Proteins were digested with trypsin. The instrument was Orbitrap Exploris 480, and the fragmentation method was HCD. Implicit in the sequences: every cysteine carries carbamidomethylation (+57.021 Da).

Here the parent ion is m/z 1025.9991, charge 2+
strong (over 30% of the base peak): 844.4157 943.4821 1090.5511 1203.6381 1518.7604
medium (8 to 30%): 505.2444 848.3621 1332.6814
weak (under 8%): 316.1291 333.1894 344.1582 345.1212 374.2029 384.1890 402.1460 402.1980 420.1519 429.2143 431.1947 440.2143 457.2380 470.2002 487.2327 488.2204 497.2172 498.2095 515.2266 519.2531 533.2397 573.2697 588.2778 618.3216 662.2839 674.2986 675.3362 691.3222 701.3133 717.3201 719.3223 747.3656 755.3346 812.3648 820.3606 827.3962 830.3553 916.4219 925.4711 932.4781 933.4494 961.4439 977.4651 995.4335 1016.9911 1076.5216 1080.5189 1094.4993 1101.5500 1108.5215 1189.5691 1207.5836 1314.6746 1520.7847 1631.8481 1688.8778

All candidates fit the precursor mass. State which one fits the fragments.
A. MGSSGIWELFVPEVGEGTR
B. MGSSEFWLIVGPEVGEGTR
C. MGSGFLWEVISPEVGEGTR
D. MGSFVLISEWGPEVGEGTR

The answer is A. Number of matched b and y ions: 19 for A, 7 for B, 6 for C and 6 for D.

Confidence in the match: almost certain
Labelled peaks: 316.1291 WE internal; 333.1894 y3; 345.1212 b4-18; 402.1460 b5-18; 420.1519 b5; 429.2143 IWE internal; 505.2444 a6; 515.2266 b6-18; 519.2531 y5; 533.2397 b6; 618.3216 y6; 691.3222 a7; 701.3133 b7-18; 719.3223 b7; 747.3656 y7; 827.3962 y8-17; 830.3553 b8-18; 844.4157 y8; 848.3621 b8; 925.4711 y9-18; 933.4494 a9; 943.4821 y9; 961.4439 b9; 1016.9911 parent-18^2; 1080.5189 a10; 1090.5511 y10; 1108.5215 b10; 1189.5691 b11-18; 1203.6381 y11; 1207.5836 b11; 1314.6746 y12-18; 1332.6814 y12; 1518.7604 y13; 1631.8481 y14; 1688.8778 y15